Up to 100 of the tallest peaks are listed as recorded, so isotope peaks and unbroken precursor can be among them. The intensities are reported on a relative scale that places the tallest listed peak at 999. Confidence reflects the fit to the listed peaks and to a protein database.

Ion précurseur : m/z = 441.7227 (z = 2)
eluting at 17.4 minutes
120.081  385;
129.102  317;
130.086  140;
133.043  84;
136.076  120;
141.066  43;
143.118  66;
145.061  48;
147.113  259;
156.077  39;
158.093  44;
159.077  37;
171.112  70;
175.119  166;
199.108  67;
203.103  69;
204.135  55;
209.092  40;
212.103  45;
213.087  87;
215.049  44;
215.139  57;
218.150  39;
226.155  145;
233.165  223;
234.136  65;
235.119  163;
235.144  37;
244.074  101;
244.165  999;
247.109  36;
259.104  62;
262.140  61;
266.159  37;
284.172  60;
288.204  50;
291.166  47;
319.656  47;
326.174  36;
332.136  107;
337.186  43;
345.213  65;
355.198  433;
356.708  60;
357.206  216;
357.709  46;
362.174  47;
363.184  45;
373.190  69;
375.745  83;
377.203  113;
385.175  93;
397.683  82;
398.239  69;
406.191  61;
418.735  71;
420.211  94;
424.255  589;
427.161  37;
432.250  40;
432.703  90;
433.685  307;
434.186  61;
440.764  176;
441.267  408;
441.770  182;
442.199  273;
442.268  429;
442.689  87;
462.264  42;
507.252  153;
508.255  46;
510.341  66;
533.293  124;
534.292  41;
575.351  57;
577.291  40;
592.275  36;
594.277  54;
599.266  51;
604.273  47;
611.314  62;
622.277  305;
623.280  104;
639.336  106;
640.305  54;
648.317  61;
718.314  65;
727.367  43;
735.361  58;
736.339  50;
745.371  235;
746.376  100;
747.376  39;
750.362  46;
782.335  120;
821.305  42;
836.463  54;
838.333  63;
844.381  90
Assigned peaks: 147.113 y1 | 262.140 y2 | 363.184 y3 | 420.211 y4 | 533.293 y5 | 648.317 y6 | 745.371 y7 | 373.190 y7²⁺ | 235.119 b2 | 129.102 y1-H2O | 130.086 y1-NH3 | 727.367 y7-H2O | 332.136 b3-H2O | 718.314 b7-H2O | 534.292 y5 iso1 | 746.376 y7 iso1 | 747.376 y7 iso2
Best candidate: HPDLGTDK
Chance of being right: 0.99
Modified residues: none
Calculated monoisotopic mass: 881.4243 Da
Mass error: +7.4 ppm
Share of listed intensity explained: 17%
Bonds covered: 7 of 7
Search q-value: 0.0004
Protein match: L-lactate dehydrogenase A chain (LDHA, P00338)
Residues: 215-222
Neutral mass: 881.431 Da
Cleavage: one end was not made by the enzyme
Residues the ladder does not order: none

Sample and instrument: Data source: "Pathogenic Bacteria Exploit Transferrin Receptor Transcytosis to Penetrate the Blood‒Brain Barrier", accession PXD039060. Sample origin: Homo sapiens. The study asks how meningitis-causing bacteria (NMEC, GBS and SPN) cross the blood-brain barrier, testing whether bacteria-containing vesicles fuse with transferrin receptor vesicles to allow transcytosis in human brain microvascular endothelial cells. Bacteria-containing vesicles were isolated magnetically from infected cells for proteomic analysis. The sample: strain: HBMEC (human brain microvascular endothelial cells). The protease here was trypsin. Peptides were fragmented with HCD and the spectra were recorded on Q Exactive HF.